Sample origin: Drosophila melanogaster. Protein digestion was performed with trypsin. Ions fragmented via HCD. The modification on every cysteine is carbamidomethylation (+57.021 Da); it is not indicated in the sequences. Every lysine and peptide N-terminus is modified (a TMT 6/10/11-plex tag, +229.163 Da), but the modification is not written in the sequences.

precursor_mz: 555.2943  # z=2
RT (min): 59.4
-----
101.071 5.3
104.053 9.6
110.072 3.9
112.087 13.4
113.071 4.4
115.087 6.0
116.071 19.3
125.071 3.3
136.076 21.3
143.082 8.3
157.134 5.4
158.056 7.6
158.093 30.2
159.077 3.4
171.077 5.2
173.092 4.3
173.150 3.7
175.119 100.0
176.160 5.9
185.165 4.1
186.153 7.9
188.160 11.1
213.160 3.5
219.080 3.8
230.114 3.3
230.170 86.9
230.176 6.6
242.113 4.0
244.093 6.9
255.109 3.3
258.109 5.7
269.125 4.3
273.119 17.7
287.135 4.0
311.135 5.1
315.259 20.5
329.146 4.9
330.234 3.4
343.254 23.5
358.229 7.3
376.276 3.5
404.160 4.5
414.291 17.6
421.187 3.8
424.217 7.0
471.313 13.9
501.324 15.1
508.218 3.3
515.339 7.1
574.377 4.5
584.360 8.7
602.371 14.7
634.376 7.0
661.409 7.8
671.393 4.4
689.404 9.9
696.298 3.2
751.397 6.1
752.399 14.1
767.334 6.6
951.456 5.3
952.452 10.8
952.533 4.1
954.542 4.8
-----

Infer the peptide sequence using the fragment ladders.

Converting the precursor at m/z 555.2943 (2+) to neutral mass gives 1108.574 Da.

y series, C-terminal residue first, counted from water plus a proton (19.018):
y1 175.119: +156.101 = R
y3 421.187: +246.068 = a gap that could be D + M
y4 508.218: +87.031 = S
y6 696.298: +188.080 = a gap that could be G + M, or S + T
y7 767.334: +71.036 = A
Gap between the last y ion and the whole peptide (MH+): 342.25 = L/I with the terminal +229.16

For the b series, read from the N-terminus and start from a proton (1.007):
b1 343.254: +342.247 = L/I with the terminal +229.16
b2 414.291: +71.037 = A
b3 501.324: +87.033 = S
b4 602.371: +101.047 = T
b5 689.404: +87.033 = S
From the last b ion to the whole peptide (MH+ - H2O): 402.17 = a gap, left open

From these steps alone: LASTS<246.068>R. I and L are not distinguished.

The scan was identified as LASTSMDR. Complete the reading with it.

MD accounts for the 246.068 gap (calc. 246.067).
Its calculated mass is 1108.575 Da, and the precursor gives 1108.574.

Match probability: 0.99
Fragment assignments: 104.053 [M immonium], 112.087 [R-17 immonium], 158.093 [y_1-17], 159.077 [int(AS)], 175.119 [y_1], 219.080 [int(SM)], 230.170 [intact tag], 273.119 [y_2-17], 315.259 [a_1], 343.254 [b_1], 404.160 [y_3-17], 414.291 [b_2], 421.187 [y_3], 501.324 [b_3], 508.218 [y_4], 574.377 [a_4], 584.360 [b_4-18], 602.371 [b_4], 661.409 [a_5], 671.393 [b_5-18], 689.404 [b_5], 696.298 [y_6], 767.334 [y_7]